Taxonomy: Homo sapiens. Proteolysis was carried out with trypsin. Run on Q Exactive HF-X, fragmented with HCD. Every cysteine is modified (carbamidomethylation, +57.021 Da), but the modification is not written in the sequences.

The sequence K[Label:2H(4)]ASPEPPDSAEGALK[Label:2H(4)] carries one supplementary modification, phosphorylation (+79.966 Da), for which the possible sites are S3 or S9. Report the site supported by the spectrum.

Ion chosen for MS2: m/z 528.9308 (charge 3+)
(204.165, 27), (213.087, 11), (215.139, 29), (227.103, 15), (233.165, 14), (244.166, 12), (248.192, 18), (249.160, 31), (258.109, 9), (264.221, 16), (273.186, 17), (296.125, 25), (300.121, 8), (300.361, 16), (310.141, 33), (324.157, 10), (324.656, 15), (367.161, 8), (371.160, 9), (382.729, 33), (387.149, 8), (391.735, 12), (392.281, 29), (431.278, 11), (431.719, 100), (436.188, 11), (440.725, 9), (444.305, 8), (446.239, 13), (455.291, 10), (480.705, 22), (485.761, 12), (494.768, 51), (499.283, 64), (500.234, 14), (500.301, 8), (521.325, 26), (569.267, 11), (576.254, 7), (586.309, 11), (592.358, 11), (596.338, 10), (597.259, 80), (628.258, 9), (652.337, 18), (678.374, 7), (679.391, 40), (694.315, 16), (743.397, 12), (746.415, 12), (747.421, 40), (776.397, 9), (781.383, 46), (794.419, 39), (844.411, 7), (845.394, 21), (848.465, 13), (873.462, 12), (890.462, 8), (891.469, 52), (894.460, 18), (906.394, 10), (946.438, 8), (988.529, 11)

The modification resides on S3; written in full, K[Label:2H(4)]AS[Phospho]PEPPDSAEGALK[Label:2H(4)]. Localization to S3 is in line with y10(2+) at 494.768, y7 at 679.391 and y9 at 891.469; localization to S9 is not.

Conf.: very strong, 99%
Identified fragments:
204.165,b2
213.087,int. PD
227.103,int. PE
258.109,int. AEG
264.221,y2
273.186,b3-H3PO4
300.121,int. PDS
310.141,int. PPD
324.157,int. PEP
371.160,b3
392.281,y4
446.239,y9(2+)
485.761,y10-H2O(2+)
494.768,y10(2+)
499.283,b5-H3PO4
521.325,y5
569.267,a5
592.358,y6
596.338,b6-H3PO4
597.259,b5
679.391,y7
694.315,b6
776.397,y8-H2O
794.419,y8
873.462,y9-H2O
891.469,y9
906.394,b8
988.529,y10